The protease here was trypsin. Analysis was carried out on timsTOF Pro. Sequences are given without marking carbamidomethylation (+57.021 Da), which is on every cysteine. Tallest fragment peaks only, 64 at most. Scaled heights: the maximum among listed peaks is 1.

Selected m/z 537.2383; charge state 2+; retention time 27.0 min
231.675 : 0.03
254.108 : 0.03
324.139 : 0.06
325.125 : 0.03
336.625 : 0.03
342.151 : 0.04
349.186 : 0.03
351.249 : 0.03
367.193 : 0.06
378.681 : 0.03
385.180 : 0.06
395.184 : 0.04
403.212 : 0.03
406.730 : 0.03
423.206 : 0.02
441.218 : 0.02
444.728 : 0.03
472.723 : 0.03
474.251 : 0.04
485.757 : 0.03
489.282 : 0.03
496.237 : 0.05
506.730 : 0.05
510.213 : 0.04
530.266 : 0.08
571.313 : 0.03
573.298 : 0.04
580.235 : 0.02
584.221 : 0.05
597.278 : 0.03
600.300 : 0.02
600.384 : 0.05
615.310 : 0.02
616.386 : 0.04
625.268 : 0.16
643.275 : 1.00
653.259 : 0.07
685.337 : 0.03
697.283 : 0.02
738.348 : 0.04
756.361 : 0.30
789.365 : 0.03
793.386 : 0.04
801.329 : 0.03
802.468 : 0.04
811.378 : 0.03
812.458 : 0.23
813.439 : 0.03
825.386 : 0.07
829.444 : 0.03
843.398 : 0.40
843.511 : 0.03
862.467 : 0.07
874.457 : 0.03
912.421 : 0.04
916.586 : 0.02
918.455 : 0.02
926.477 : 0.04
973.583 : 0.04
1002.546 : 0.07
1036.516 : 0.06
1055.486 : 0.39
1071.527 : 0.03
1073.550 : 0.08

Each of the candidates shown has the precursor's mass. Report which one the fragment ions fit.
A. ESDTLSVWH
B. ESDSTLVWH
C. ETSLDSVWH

The answer is C. b and y ions matched to peaks: 3 for A, 3 for B and 7 for C.

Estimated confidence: 99%
Fragment ions: 342.151 y2, 441.218 y3, 643.275 y5, 756.361 y6, 378.681 y6^2, 843.398 y7, 472.723 y8^2, 324.139 y2-H2O, 423.206 y3-H2O, 625.268 y5-H2O, 738.348 y6-H2O, 825.386 y7-H2O